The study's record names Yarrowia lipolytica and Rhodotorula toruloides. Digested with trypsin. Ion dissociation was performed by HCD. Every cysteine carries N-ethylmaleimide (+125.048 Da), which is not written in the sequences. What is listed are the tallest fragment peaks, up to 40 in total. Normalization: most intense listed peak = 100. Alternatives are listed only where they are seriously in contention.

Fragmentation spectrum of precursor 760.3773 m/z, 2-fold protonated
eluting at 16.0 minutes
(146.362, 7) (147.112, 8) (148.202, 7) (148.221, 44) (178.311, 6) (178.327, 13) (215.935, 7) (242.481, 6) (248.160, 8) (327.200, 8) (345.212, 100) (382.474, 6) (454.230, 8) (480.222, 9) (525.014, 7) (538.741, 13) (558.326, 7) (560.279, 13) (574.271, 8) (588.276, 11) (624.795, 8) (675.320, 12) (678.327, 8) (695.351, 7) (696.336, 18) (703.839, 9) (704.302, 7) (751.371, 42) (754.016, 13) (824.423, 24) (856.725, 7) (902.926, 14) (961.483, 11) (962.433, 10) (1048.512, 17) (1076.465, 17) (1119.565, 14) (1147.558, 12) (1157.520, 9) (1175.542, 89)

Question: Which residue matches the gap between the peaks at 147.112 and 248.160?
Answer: It works out to 101.048, which fits threonine (T) (residue mass 101.048).

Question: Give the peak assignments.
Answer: y1 (147.112); y2 (248.160); y3 (345.212); y5 (558.326); y7 (824.423); y8 (961.483); y9 (1048.512); y10 (1119.565); y10^2+ (560.279); y11^2+ (624.795); y12^2+ (675.320); y13^2+ (703.839); b7 (696.336); b9 (962.433); b10 (1076.465); b10^2+ (538.741); b11 (1175.542); b11^2+ (588.276); y3-H2O (327.200); b5-H2O (454.230); b7-H2O (678.327); b11-H2O (1157.520); precursor-H2O^2+ (751.371); int(HENV) (480.222)

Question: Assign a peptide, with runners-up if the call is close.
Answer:
#1 LGTEASHHENVPTK | 0.99

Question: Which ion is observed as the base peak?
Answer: The peak at m/z 345.212 is assigned to y3, which represents the last 3 residues (PTK), charge 1+.

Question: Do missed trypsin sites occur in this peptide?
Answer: None were missed.